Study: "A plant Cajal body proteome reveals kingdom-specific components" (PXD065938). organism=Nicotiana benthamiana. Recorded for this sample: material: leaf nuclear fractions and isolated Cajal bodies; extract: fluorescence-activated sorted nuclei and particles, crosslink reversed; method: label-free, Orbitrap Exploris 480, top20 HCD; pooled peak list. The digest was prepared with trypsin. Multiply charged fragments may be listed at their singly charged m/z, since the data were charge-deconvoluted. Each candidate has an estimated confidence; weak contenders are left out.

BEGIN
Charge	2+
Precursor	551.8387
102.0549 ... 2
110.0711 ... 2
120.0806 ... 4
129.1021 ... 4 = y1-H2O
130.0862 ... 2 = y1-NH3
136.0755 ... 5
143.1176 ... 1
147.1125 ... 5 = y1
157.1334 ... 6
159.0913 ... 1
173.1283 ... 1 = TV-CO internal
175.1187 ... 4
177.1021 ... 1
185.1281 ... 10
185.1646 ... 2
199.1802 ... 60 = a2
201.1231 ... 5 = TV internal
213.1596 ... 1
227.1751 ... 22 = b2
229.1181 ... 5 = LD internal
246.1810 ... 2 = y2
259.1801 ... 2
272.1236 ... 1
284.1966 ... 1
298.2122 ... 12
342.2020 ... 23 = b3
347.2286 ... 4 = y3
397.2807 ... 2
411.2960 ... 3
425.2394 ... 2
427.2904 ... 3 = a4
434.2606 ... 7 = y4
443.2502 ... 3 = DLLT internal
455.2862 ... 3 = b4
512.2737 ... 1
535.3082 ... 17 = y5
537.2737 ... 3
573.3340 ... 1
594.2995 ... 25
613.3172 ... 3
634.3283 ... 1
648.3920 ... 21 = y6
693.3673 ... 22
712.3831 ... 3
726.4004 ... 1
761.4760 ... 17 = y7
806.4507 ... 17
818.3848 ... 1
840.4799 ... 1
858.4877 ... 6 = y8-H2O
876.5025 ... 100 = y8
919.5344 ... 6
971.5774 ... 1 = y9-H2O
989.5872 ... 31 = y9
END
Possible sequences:
  ILDLLTSTVK [99%]
Chemical formula: C50H91N11O16; Calculated mass: 1101.6645 Da; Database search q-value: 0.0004; Measured neutral mass: 1101.663 Da; Order not shown by the fragments: none